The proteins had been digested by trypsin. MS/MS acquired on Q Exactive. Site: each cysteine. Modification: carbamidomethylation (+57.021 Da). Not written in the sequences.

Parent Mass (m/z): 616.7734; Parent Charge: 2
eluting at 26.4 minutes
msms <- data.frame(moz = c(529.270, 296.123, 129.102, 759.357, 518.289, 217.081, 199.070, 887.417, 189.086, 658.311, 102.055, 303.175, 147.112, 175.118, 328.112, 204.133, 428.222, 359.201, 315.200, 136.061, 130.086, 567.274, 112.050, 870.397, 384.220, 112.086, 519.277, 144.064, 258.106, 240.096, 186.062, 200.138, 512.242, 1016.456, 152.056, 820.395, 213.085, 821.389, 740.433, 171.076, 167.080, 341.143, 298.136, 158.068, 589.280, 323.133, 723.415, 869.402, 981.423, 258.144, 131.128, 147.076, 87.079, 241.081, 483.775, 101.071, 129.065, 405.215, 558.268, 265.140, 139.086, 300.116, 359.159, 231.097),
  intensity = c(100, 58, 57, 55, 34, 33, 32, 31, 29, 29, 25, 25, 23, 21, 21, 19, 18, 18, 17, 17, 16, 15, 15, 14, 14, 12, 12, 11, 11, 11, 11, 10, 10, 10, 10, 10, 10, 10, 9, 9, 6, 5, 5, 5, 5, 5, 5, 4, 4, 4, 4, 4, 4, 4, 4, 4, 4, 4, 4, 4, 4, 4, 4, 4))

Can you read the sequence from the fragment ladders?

A precursor at m/z 616.7734 with charge 2+ means a neutral mass of 1231.532 Da.

y fragments, read from the C-terminus, starting with one water and one proton (19.018):
y1 175.118: +156.100 = R
y2 303.175: +128.057 = Q
y4 529.270: +226.095 = a gap that may be E + P (this step gives no order)
y5 658.311: +129.041 = E
y6 759.357: +101.046 = T
y7 887.417: +128.060 = Q
y8 1016.456: +129.039 = E
How far from the last y ion to MH+? 216.08 = a gap that may be D + T, or E + S (this step gives no order)

Combined: [216.08 Da]EQTE[226.095 Da]QR. These steps give only the mass of each gap.

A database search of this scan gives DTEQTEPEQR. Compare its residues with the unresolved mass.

216.08: DT, 216.075 by calculation
226.095: PE, 226.095 by calculation
The peptide's calculated mass is 1231.532 Da.

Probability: 0.99
Fragment assignments:
  529.27 y4
  759.36 y6
  217.08 b2
  199.07 b2-H2O
  887.42 y7
  189.09 a2
  658.31 y5
  102.06 immonium E
  303.18 y2
  175.12 y1
  328.11 b3-H2O
  870.40 y7-NH3
  112.09 immonium R-NH3
  258.11 internal-EQ
  240.10 internal-EQ-H2O
  512.24 y4-NH3
  1016.46 y8
  213.09 internal-TE-H2O
  869.40 y7-H2O
  101.07 immonium Q
  231.10 internal-TE